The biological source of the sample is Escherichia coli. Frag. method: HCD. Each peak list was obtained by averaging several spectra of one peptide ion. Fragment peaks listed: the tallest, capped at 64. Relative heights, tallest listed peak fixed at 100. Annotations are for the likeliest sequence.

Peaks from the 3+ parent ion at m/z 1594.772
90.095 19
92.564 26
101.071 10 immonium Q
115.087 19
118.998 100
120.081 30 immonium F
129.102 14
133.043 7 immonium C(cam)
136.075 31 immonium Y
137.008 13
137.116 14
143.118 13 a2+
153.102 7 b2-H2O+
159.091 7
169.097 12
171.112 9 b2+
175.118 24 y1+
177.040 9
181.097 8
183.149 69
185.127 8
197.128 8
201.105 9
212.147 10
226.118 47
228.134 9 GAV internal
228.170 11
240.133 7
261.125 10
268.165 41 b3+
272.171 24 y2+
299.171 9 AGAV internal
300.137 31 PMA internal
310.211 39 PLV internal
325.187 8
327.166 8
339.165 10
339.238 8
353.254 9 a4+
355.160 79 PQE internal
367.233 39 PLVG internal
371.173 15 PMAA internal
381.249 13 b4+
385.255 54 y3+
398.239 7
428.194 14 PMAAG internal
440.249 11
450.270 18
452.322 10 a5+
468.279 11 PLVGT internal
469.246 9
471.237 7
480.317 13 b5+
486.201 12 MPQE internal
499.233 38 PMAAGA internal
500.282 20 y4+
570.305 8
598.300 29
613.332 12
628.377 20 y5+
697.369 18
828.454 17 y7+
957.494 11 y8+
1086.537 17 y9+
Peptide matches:
1. GIPLVGTYC[Carbamidomethyl]TFMPQEIPMAAGAVVVSLC[Carbamidomethyl]STSDETIEEAEKDLPR (90%)
PTMs: carbamidomethylation on C9 and carbamidomethylation on C28 | Elemental formula: C207H333N51O70S4 | Protein: Putative dehydratase subunit YjiM (yjiM, P39384) | Position in protein: 32-75